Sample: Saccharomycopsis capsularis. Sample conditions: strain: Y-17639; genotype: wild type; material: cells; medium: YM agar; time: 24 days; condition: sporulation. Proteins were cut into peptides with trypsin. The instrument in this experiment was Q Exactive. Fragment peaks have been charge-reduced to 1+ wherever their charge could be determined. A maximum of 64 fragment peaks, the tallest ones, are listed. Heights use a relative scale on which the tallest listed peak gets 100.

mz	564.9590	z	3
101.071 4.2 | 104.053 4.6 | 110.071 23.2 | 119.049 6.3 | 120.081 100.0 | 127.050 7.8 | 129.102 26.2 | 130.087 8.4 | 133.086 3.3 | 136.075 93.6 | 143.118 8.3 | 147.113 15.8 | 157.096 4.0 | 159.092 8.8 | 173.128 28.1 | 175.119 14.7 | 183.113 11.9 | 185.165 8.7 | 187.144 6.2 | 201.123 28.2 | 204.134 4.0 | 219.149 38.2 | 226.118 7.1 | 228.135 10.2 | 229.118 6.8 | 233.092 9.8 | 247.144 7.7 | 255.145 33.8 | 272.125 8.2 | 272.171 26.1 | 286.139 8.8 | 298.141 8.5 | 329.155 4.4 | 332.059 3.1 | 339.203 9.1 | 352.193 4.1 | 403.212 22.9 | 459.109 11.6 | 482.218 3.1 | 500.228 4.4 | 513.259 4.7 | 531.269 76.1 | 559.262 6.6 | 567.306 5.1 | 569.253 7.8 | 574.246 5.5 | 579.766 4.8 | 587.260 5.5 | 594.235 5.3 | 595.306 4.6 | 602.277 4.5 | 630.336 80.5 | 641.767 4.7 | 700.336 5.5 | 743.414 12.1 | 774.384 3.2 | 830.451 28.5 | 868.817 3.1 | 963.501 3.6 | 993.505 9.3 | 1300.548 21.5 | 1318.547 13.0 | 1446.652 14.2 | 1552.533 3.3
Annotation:
175.12 y1 +R
272.17 y2 +P
403.21 y3 +M
531.27 y4 +Q
630.34 y5 +V
743.41 y6 +I
830.45 y7 +S
993.51 y8 +Y
229.12 b2 +LD
286.14 b3 +G
500.23 b5 +VD
587.26 b6 +S
255.15 y2-NH3
513.26 y4-H2O
482.22 b5-H2O
569.25 b6-H2O
201.12 a2
129.10 int. GV-CO
157.10 int. GV
228.14 int. VQ
272.13 int. DGV
101.07 imm Q
104.05 imm M
136.08 imm Y
Best hit: LDGVDSLYSIVQMPR [confident, 99%]
Chemical formula: C74H121N19O24S
Explained intensity: 54%
Bond coverage: 12 of 14
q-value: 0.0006
Protein: Phosphoribosylaminoimidazole carboxylase (DASC09_013710, A0AAV5QH96)
Protein positions: 493-507
Order taken from the database: L1-D2, V4-D5